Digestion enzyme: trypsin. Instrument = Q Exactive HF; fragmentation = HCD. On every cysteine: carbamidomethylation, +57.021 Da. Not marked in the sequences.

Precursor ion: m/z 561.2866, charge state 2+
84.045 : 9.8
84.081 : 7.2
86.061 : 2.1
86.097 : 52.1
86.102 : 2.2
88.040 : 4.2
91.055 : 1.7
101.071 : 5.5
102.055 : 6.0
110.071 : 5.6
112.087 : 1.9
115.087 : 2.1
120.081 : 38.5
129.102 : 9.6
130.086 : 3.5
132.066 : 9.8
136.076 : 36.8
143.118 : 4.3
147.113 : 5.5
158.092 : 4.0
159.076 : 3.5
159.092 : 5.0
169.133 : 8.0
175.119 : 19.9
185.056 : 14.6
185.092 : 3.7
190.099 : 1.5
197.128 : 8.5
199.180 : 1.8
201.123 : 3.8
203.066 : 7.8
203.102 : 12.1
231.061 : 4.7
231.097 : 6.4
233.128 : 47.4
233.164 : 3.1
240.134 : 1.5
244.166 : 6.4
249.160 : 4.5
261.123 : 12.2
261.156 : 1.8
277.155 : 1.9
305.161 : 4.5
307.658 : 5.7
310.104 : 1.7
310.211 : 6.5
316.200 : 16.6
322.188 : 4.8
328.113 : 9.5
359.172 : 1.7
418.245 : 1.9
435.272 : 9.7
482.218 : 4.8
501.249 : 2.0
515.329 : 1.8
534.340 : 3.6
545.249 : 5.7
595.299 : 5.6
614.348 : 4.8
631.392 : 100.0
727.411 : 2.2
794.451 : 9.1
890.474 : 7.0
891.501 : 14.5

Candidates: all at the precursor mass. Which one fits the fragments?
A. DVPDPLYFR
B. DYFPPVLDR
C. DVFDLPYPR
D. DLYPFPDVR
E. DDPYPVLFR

Option E: DDPYPVLFR. b and y ions that find a matching peak: 2 for A, 1 for B, 1 for C, 1 for D and 10 for E.

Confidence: 0.99
Peak labels:
86.097: imm(L/I)
88.040: a1
112.087: imm(R-NH3)
120.081: imm(F)
136.076: imm(Y)
158.092: y1-NH3
169.133: internal PV-CO
175.119: y1
197.128: internal PV
203.066: a2
231.061: b2
233.128: internal PY-CO
261.123: internal PY
305.161: y2-NH3
310.104: b3-H2O
310.211: internal PVL
316.200: y5^2+
322.188: y2
328.113: b3
418.245: y3-NH3
435.272: y3
534.340: y4
631.392: y5
794.451: y6
891.501: y7